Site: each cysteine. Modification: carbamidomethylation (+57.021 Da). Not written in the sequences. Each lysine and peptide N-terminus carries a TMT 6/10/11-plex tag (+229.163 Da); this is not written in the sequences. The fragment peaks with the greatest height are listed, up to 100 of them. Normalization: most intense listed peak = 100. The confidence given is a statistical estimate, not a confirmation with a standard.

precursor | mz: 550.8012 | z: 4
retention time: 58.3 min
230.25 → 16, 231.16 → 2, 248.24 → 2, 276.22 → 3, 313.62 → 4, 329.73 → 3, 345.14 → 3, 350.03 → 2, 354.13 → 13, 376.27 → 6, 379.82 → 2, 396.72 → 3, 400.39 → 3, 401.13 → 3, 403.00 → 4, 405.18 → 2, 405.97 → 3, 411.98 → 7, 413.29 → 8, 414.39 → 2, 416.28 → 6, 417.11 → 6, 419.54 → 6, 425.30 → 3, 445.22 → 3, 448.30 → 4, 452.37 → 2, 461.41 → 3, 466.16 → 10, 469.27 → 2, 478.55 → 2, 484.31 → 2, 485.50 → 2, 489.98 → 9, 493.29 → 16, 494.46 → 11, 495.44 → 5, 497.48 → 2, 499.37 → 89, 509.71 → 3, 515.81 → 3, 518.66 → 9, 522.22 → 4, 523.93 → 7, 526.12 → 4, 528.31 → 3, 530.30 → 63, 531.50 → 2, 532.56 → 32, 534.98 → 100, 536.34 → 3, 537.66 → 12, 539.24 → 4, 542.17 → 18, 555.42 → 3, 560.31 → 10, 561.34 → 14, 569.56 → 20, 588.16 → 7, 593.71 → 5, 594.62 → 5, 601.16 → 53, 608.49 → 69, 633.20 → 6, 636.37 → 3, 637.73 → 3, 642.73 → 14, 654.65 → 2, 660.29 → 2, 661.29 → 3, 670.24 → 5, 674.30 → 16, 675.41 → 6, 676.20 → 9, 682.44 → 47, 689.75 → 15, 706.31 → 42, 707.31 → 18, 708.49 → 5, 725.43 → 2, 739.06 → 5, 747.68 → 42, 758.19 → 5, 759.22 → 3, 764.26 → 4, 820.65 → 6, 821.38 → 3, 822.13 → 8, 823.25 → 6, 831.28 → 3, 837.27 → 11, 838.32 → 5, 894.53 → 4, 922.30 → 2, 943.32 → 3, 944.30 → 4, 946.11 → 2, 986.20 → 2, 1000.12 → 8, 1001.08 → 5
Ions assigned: 276.22 -> y(2) +TR, 522.22 -> y(4) +VF, 706.31 -> y(6) +PS, 532.56 -> y(7)^2 +K, 682.44 -> y(9)^2 +YH, 674.30 -> b(4), 837.27 -> b(5) +Y, 569.56 -> b(7)^2 +YH, 747.68 -> b(8)^2 +K, 499.37 -> b(8)^3, 676.20 -> b(13)^3, 601.16 -> y(8)^2 or y(12)^3, 675.41 -> b(4) iso1, 707.31 -> y(6) iso1, 838.32 -> b(5) iso1
Putative IDs:
* LGCNYYHKPSVFTR (99%)
Modifications: only the fixed ones
Monoisotopic mass: 2199.1665 Da
Error: +4.2 ppm
Matched intensity: 38%
Source protein: Chymotrypsin-like elastase family member 2A (CELA2A, P08217)
Residues: 241-254
Species: Homo sapiens
Neutral mass: 2199.176 Da
Order taken from the database: L1-N4, Y6-H7, P9-S10, V11-F12

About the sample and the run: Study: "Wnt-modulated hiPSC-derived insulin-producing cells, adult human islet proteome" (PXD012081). The sample analysed here came from Homo sapiens. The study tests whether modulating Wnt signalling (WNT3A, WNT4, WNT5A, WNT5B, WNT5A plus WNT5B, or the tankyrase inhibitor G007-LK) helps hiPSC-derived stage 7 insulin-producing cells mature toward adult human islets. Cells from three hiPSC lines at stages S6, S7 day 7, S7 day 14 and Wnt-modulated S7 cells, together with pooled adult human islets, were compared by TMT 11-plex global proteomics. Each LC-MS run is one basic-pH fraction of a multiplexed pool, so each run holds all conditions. Sample conditions: run type: fraction series; material: hiPSC-derived pancreatic endocrine cells and adult pancreatic islets (mixed in TMT pool); extract: basic pH reversed-phase peptide fraction. The protease here was trypsin. Fragmentation: CID; instrument: Orbitrap Fusion. MS2 resolution: low (0.5 m/z tolerance).